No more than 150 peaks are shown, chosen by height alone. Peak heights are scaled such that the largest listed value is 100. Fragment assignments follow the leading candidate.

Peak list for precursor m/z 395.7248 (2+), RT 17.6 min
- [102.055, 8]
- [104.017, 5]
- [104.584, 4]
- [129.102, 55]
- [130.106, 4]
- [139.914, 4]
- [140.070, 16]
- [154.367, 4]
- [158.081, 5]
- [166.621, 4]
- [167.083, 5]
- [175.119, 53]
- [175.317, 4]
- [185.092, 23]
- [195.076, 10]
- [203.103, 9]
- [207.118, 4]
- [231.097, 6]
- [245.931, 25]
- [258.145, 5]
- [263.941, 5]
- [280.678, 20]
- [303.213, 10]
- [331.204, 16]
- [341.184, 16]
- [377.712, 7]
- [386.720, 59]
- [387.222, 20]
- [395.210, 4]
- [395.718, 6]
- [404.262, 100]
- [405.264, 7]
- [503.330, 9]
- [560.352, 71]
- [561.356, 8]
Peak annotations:
175.12,y1
303.21,y2
404.26,y3
503.33,y4
560.35,y5
280.68,y5++
331.20,y6++
231.10,b2
102.06,a1
203.10,a2
386.72,precursor-H2O++
258.15,int TGV
387.22,precursor-H2O++ isotope
405.26,y3 isotope
561.36,y5 isotope
Putative peptide: ETGVTKR, 99%
Theoretical neutral mass: 789.4345 Da
Precursor error: +0.7 ppm
Share of listed intensity explained: 65%
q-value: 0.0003

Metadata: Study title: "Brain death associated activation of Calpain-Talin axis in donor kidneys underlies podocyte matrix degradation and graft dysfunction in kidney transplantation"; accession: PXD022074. Species sampled: Homo sapiens. Sample details: run type: fraction series; material: kidney cortex biopsy, pooled; fraction: gel slice 09. Digestion: trypsin. The data come from Q Exactive HF.